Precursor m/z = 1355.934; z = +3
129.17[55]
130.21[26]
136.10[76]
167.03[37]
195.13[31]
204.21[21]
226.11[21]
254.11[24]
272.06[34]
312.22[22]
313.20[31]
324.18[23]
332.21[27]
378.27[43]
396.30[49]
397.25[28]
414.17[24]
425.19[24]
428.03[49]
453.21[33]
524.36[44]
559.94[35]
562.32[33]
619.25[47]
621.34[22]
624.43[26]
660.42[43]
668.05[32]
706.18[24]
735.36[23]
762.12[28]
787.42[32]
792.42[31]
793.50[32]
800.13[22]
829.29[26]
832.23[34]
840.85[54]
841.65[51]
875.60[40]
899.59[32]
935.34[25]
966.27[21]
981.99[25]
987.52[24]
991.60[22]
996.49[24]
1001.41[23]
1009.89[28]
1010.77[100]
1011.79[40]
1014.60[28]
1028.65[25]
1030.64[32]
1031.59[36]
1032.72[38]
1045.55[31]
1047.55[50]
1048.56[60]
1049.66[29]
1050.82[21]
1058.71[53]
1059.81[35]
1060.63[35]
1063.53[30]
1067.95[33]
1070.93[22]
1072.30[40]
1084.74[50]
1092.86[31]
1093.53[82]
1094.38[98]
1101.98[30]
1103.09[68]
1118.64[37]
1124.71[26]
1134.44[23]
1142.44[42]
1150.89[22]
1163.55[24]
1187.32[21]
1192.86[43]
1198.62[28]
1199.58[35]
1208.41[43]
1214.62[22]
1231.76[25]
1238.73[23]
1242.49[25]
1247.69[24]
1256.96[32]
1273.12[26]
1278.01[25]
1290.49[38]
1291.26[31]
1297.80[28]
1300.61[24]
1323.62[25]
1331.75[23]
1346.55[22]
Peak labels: no assignments
Best match: none found

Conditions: Organism(s): Mus musculus. MS used: Orbitrap Fusion Lumos. MS2 resolution: low (0.5 m/z tolerance).